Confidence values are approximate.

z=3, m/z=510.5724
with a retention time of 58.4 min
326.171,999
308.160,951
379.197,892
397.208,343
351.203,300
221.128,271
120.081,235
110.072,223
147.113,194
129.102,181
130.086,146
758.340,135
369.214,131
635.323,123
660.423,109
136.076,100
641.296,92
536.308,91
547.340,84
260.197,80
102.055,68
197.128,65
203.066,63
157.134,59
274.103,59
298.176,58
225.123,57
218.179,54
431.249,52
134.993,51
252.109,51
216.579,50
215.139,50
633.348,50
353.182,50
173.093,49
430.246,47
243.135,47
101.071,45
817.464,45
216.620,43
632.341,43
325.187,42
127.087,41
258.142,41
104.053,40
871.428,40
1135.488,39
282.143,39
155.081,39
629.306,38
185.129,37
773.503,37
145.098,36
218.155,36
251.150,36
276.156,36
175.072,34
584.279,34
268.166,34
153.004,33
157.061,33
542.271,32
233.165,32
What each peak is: 147.113: y1, 276.156: y2, 536.308: y4, 326.171: y5^2, 584.279: y9^2, 641.296: y10^2, 129.102: y1-H2O, 130.086: y1-NH3, 258.142: y2-H2O, 221.128: a2, 102.055: imm(E), 104.053: imm(M), 120.081: imm(F)
Putative peptide: TFNNMDRDFLEK
P(correct): 99%
Modified residues: none
Mass error: -1.7 ppm
Matched intensity: 32%
Backbone bonds with an ion: 6 of 11
Precursor neutral mass: 1528.695 Da
Order not shown by the fragments: T1-F2, N4-R7, F9-L10
Probably co-isolated: NREAASELLMRLK (3+, m/z 510.95): 260.197: y2, 542.271: b5, 547.340: y4, 660.423: y5, 758.340: b7, 773.503: y6, 871.428: b8

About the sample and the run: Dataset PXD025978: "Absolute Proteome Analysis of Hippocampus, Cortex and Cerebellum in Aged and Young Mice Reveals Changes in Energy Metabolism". Source organism: Mus musculus. Sample conditions: strain: C57BL/10J; extract: SDS lysate, MED FASP LysC and trypsin digest. Protease used: trypsin. Instrument and fragmentation method: Q Exactive HF, HCD.